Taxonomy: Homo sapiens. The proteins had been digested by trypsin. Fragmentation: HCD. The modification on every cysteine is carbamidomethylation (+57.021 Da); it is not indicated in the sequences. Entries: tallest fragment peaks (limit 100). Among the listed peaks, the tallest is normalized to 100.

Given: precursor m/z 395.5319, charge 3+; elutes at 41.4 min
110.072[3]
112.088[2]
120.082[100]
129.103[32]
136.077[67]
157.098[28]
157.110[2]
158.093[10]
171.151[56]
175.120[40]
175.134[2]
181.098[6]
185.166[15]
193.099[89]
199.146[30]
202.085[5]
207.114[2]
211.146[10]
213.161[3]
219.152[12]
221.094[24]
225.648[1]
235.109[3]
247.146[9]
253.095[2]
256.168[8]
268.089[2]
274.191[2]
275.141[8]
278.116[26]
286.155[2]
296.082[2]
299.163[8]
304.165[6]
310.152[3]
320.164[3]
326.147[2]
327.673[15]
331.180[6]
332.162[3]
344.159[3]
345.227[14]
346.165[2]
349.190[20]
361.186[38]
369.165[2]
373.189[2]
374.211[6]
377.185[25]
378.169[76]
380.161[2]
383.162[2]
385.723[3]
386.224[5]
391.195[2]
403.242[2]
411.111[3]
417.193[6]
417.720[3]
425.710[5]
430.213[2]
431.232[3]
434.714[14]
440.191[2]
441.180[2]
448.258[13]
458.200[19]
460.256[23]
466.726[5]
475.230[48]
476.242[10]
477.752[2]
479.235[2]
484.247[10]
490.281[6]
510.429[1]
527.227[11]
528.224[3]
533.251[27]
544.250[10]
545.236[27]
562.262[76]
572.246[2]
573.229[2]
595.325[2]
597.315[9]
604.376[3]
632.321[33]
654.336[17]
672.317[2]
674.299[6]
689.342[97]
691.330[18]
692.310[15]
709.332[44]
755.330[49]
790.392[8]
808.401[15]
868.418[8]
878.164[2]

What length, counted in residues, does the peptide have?
11 residues in total.

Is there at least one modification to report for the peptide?
No modification to report.

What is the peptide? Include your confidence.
{"GYGVVFSNGER": "confident"}

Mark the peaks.
112.088 [immonium R-17]; 120.082 [immonium F]; 129.103 [internal GV-28]; 136.077 [immonium Y]; 157.098 [internal GV]; 157.110 [y1-18]; 158.093 [y1-17]; 171.151 [internal VV-28]; 175.120 [y1]; 181.098 [y3^2]; 193.099 [a2]; 199.146 [internal VV]; 202.085 [internal SN]; 207.114 [internal FS-28]; 219.152 [internal VF-28]; 221.094 [b2]; 235.109 [internal FS]; 247.146 [internal VF]; 256.168 [internal GVV]; 278.116 [b3]; 286.155 [y2-18]; 304.165 [y2]; 320.164 [internal YGV]; 344.159 [y3-17]; 346.165 [y6-18^2]; 349.190 [a4]; 361.186 [y3]; 377.185 [b4]; 458.200 [y4-17]; 475.230 [y4]; 544.250 [y5-18]; 545.236 [y5-17]; 562.262 [y5]; 692.310 [y6-17]; 709.332 [y6]; 790.392 [y7-18]; 808.401 [y7]

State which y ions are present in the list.
y1, y2, y3, y4, y5, y6 and y7.

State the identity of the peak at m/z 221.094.
m/z 221.094, ion b2, the first 2 residues (GY), charge 1+.

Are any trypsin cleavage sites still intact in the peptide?
No missed sites.